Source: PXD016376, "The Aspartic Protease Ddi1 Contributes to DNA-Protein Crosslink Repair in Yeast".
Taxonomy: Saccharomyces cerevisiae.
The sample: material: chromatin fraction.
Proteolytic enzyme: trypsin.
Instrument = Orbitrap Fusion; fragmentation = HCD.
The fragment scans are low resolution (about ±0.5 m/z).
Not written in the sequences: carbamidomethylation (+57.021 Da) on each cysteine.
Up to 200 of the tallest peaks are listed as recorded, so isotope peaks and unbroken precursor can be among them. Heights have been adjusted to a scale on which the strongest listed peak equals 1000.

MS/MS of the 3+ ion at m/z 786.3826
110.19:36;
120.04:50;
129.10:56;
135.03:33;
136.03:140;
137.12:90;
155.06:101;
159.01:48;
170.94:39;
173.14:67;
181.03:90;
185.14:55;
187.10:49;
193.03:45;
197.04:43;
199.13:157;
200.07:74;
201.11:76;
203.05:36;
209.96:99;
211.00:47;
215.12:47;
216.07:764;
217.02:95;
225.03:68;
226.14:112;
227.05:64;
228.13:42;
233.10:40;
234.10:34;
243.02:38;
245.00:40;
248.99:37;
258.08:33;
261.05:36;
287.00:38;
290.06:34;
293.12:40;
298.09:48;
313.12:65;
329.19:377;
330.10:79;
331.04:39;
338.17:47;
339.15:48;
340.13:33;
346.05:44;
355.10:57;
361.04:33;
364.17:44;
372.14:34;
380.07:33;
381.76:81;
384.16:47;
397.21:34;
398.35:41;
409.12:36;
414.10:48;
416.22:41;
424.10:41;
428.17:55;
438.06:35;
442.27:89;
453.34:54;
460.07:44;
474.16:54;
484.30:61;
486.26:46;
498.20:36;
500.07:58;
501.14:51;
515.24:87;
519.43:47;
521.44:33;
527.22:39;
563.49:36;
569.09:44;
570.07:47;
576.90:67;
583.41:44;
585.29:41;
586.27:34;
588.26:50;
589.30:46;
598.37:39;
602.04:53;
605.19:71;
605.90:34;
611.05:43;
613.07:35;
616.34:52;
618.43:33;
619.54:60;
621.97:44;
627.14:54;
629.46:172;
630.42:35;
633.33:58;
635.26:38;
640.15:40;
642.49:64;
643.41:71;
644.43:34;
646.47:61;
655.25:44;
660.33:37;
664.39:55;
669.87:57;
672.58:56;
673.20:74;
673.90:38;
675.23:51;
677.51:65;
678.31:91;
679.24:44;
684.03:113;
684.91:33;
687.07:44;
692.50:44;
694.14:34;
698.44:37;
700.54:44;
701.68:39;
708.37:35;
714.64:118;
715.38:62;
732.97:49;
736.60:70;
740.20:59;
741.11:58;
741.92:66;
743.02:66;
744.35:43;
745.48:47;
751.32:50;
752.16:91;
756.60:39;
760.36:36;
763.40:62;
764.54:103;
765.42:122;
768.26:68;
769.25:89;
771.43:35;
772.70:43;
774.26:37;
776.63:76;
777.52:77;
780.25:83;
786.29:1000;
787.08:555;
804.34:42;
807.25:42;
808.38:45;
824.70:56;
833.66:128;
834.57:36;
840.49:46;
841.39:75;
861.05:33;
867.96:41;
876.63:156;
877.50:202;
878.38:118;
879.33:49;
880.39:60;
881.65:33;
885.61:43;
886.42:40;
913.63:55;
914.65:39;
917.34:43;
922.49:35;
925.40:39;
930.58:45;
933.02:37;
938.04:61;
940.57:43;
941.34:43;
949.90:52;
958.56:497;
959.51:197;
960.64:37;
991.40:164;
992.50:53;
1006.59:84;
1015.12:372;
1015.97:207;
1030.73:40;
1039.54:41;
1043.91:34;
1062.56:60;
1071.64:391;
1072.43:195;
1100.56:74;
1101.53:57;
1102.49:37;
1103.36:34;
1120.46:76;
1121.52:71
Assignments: y1 +K[+8.0142] at 155.06, y2 +A at 226.14, y4 +CE at 515.24, y5 +Y at 678.31, y7 +AE at 878.38, y8 +L at 991.40, y9 +E at 1120.46, y10++ +H at 629.46, y14++ at 833.66, y16++ +YS at 958.56, y17++ +L at 1015.12, y18++ +L at 1071.64, b2 +SQ at 216.07, b3 +L at 329.19, b4 +L at 442.27, b10 at 1100.56, b12++ +HE at 684.03, imm Y at 136.03, y5 13C at 679.24, y7 13C at 879.33, y8 13C at 992.50, b10 13C at 1101.53
Assignment: SQLLYSHSLAHELAEYCEAK[+8.0142]
Confidence in the match: secure, 99%
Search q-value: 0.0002; Taxon: Saccharomyces cerevisiae; Precursor neutral mass: 2356.126 Da